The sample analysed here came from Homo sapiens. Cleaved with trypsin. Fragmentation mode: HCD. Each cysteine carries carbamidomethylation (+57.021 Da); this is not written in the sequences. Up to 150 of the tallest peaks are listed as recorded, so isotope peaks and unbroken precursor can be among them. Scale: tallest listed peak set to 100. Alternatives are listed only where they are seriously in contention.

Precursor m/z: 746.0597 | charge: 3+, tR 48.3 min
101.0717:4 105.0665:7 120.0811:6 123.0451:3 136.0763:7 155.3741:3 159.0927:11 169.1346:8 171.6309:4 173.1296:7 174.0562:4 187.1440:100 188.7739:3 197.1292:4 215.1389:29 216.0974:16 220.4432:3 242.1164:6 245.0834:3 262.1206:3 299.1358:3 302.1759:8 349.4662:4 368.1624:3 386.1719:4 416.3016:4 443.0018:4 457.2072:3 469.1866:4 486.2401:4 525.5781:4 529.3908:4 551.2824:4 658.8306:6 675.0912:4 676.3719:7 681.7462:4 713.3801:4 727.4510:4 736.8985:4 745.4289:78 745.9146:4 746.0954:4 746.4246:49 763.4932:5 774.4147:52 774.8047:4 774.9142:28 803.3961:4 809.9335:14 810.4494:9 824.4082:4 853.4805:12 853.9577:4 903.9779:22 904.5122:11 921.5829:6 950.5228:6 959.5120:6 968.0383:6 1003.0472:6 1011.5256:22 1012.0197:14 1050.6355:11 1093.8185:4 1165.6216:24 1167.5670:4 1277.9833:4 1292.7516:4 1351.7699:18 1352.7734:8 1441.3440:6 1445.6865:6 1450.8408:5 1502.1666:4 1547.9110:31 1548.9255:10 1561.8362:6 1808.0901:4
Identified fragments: 416.30 y3+ +IRK; 529.39 y4+ +L; 763.49 y6+ +SF; 1165.62 y10+; 774.41 y13++ +PVW; 809.93 y14++ +A; 903.98 y16++ +TS; 1011.53 y18++ +SQ; 215.14 b2+ +TI; 302.18 b3+ +S; 904.51 y8-NH3+; 959.51 y17-NH3++; 197.13 b2-H2O+; 187.14 a2+; 216.10 internal-SQ; 101.07 imm(Q); 120.08 imm(F); 159.09 imm(W); 774.91 y13++ M+1; 1012.02 y18++ M+1
Peptide matches:
- TISQTSAPVWDESASFLIRK, probability 90%
Molecular formula: C100H158N26O32
Mass error: +1.7 ppm
Bond coverage: 9 of 19
Organism: Homo sapiens
Precursor neutral mass: 2235.157 Da
Residues whose order the peaks leave open: T1-I2, T5-S6, P8-W10, D11-A14, S15-F16, I18-K20